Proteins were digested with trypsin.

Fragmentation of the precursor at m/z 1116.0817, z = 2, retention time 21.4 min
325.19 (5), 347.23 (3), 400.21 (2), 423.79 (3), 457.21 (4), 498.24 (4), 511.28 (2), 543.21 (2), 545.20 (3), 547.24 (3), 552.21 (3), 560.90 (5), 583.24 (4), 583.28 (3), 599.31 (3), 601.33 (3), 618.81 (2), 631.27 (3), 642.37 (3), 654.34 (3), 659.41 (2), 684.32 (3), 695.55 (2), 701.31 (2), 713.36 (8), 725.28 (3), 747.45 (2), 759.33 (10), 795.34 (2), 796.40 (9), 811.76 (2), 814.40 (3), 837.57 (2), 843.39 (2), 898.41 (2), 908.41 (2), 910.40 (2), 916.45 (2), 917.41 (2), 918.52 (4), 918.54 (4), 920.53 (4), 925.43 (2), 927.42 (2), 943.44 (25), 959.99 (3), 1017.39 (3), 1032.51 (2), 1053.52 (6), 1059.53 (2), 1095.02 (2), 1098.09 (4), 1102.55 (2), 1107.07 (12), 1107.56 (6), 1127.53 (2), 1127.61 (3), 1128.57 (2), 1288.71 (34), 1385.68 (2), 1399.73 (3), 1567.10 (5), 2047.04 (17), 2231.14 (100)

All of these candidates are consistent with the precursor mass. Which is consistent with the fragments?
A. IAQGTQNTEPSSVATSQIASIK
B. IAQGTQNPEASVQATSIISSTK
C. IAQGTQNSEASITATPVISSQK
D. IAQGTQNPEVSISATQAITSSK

A: IAQGTQNTEPSSVATSQIASIK. Matching b and y ions: 12 for A, 5 for B, 5 for C and 5 for D.

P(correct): 99%
Identified fragments: 347.23 is y3, 599.31 is b6, 642.37 is y6-NH3, 659.41 is y6, 713.36 is b7, 796.40 is b8-H2O, 814.40 is b8, 918.52 is y9, 925.43 is b9-H2O, 943.44 is b9, 959.99 is y19(2+), 1059.53 is y21(2+), 1107.07 is precursor-H2O(2+), 1107.56 is precursor-NH3(2+), 1127.53 is b11, 1288.71 is y13, 1399.73 is y14-H2O, 2047.04 is y20, 2231.14 is precursor